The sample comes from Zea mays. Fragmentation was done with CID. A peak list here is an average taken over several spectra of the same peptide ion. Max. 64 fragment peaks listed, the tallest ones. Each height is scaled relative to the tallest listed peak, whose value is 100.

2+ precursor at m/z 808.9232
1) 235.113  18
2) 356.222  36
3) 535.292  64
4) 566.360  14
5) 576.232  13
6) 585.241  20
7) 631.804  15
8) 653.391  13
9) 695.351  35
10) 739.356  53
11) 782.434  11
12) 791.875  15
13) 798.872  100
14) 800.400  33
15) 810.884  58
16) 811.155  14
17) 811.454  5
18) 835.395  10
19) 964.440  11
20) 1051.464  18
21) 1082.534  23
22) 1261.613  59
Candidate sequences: {"NLKPISEGGGEPPHGK": 0.90}
Calculated monoisotopic mass: 1615.8318 Da
Matched intensity: 54%
Bond coverage: 6 of 15
Order taken from the database: N1-L2, P4-I5, G8-E11, P12-K16
Labelled peaks:
1) 235.113  18 <internal-PH>
2) 356.222  36 <b3>
3) 535.292  64 <y5>
4) 566.360  14 <b5>
5) 576.232  13 <?>
6) 585.241  20 <?>
7) 631.804  15 <?>
8) 653.391  13 <b6>
9) 695.351  35 <y14 2+>
10) 739.356  53 <?>
11) 782.434  11 <b7>
12) 791.875  15 <?>
13) 798.872  100 <?>
14) 800.400  33 <p-NH3 2+>
15) 810.884  58 <?>
16) 811.155  14 <?>
17) 811.454  5 <?>
18) 835.395  10 <y9>
19) 964.440  11 <y10>
20) 1051.464  18 <y11>
21) 1082.534  23 <b11>
22) 1261.613  59 <y13>